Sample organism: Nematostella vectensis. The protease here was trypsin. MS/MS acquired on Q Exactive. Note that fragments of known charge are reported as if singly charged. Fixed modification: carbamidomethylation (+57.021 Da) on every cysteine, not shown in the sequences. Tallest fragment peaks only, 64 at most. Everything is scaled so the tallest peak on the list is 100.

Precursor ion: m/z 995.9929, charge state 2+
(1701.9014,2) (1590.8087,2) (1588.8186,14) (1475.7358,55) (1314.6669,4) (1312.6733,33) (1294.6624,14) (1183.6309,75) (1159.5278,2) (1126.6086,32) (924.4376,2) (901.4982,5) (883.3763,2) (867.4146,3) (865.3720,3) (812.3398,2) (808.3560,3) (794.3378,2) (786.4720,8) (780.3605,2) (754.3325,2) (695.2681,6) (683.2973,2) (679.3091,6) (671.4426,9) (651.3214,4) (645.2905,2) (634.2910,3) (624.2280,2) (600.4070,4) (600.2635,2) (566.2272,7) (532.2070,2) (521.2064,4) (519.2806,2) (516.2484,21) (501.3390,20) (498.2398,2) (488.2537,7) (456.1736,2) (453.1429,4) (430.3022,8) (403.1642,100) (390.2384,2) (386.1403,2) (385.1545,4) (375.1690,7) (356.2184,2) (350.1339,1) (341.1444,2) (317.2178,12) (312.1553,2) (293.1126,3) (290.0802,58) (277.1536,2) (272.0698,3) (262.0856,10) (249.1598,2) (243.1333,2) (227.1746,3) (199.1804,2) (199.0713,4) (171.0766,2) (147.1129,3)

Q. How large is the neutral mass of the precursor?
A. The calculation (m/z − 1.00728) × 2 returns 1989.971 Da.

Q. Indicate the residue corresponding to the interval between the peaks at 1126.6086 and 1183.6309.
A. A residue mass of 57.0215, that of glycine (G), matches the observed gap of 57.0223.

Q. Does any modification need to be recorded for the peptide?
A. No modifications to list.

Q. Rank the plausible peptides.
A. CELLYEGPQDDAVALGIK
How sure: 0.99

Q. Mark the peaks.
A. y1 147.1129, internal-LL-28 199.1804, internal-LL 227.1746, internal-EL 243.1333, internal-LY-28 249.1598, a2 262.0856, b2-18 272.0698, internal-LY 277.1536, b2 290.0802, internal-YE 293.1126, y3 317.2178, internal-PQD 341.1444, internal-YEG 350.1339, internal-ELL 356.2184, a3 375.1690, b3-18 385.1545, internal-LLY 390.2384, b3 403.1642, y4 430.3022, internal-PQDD 456.1736, a4 488.2537, b4-18 498.2398, y5 501.3390, b4 516.2484, internal-ELLY 519.2806, y6 600.4070, y7 671.4426, b5 679.3091, a6 780.3605, y8 786.4720, b6 808.3560, b7 865.3720, y9 901.4982, y11 1126.6086, y12 1183.6309, y13-18 1294.6624, y13 1312.6733, y14 1475.7358, y15 1588.8186, y16 1701.9014

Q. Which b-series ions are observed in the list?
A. b2, b3, b4, b5, b6 and b7.